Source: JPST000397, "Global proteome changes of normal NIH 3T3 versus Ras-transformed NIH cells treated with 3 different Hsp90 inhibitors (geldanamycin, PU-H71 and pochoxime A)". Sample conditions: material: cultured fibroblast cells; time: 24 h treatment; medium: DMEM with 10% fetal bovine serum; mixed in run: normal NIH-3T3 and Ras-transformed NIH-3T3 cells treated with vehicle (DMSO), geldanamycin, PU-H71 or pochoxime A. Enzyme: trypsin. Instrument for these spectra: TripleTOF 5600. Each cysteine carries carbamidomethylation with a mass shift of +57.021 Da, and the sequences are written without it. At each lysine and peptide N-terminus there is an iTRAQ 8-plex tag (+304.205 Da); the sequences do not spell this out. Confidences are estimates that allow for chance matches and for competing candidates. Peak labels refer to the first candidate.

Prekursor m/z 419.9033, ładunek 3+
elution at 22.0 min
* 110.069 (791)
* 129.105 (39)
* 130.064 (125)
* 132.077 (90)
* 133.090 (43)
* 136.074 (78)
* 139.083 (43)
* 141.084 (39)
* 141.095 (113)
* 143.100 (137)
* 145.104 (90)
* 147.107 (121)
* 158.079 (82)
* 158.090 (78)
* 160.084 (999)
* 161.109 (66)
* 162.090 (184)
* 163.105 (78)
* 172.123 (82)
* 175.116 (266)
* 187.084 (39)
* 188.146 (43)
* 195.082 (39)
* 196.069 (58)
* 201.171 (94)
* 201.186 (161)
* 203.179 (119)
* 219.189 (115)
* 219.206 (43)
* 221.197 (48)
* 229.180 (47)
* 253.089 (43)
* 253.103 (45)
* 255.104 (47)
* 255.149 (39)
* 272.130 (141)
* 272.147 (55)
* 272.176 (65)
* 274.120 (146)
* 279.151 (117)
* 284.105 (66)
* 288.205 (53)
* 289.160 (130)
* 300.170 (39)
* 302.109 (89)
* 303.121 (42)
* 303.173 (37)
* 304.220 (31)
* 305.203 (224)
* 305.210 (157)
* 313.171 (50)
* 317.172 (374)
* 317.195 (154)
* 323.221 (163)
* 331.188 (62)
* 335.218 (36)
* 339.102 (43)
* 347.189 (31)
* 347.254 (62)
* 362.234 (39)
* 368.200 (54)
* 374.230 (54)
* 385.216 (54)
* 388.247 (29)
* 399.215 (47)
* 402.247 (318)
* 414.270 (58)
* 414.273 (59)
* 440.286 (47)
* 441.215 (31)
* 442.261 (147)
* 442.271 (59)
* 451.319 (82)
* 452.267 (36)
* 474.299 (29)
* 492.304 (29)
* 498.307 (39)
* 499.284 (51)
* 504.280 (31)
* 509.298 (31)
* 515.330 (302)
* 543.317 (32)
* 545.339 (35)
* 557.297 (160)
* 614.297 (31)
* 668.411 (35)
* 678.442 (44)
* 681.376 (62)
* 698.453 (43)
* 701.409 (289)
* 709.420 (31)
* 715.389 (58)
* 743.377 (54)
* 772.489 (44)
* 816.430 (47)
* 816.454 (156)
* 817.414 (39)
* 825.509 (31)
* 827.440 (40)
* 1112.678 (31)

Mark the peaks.
| m/z | ion |
|---|---|
| 175.116 | y1 |
| 289.160 | y2 |
| 402.247 | y3 |
| 515.330 | y4 |
| 701.409 | y5 |
| 816.430 | y6 |
| 442.271 | b1 |
| 557.297 | b2 |
| 279.151 | b2++ |
| 743.377 | b3 |
| 158.090 | y1-NH3 |
| 272.130 | y2-NH3 |
| 385.216 | y3-NH3 |
| 498.307 | y4-NH3 |
| 414.273 | a1 |
| 715.389 | a3 |
| 110.069 | imm. H |
| 305.210 | whole tag |

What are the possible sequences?
- HDWIINR | 0.99

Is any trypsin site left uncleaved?
No missed sites.

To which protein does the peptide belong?
Holocytochrome c-type synthase (Hccs, P53702), residues 215 to 221.

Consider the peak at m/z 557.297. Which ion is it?
The ion at m/z 557.297 is b2, corresponding to the first 2 residues (HD), charge 1+.

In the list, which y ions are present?
y1, y2, y3, y4, y5 and y6.